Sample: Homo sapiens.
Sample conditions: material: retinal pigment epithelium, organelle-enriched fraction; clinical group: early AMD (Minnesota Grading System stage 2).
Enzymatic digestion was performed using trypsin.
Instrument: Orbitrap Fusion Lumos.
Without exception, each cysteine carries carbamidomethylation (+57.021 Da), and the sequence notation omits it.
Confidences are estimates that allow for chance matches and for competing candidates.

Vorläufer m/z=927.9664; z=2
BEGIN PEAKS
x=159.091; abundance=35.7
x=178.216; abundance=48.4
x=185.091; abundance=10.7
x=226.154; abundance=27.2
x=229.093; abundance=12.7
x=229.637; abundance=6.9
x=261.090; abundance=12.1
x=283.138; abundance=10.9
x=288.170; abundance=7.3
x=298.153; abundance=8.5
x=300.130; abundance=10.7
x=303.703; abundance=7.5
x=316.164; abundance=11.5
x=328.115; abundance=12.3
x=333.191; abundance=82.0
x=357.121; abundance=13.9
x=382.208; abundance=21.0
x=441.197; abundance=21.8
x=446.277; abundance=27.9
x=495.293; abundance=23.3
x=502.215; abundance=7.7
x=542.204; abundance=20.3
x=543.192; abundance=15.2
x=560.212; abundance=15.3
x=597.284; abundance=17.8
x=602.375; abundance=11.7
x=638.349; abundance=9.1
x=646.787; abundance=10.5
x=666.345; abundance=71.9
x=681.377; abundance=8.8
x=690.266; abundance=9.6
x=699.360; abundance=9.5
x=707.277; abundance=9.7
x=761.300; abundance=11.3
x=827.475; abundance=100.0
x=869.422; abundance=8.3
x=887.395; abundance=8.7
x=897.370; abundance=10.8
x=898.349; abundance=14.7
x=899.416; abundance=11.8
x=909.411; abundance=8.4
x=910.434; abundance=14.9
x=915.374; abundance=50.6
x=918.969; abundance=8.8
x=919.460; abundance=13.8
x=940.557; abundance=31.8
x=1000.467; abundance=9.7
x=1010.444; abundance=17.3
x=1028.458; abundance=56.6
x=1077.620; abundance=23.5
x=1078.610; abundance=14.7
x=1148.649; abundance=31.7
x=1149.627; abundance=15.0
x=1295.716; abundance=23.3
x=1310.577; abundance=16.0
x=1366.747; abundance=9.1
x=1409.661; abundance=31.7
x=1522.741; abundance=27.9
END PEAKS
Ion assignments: immonium W = 159.09, internal NN = 229.09, b2 = 261.09, internal PQG = 283.14, internal NNA = 300.13, y2-NH3 = 316.16, y2 = 333.19, b3-H2O = 357.12, internal PQGV = 382.21, y3 = 446.28, internal PQGVI = 495.29, b5-H2O = 542.20, b5-NH3 = 543.19, b5 = 560.21, y5 = 602.38, b12-H2O++ = 646.79, b6-NH3 = 690.27, b6 = 707.28, b7-NH3 = 761.30, y7 = 827.48, b8-H2O = 897.37, b8-NH3 = 898.35, b8 = 915.37, parent-H2O++ = 918.97, parent-NH3++ = 919.46, y8 = 940.56, a9 = 1000.47, b9-H2O = 1010.44, b9 = 1028.46, y9 = 1077.62, y10 = 1148.65, y11 = 1295.72, b12 = 1310.58, y12 = 1366.75, b13 = 1409.66, b14 = 1522.74
Ranking: {"EMNNAFAHLPQGVIWK": "very strong"}
PTMs: none; Elemental formula: C85H127N23O22S; Error: -3.5 ppm; Backbone bonds with an ion: 11 of 15; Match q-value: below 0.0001; Source protein: UDP-glucuronosyltransferase 3A2 (UGT3A2, Q3SY77); Location: 315-330; Species: Homo sapiens; Neutral mass: 1853.918 Da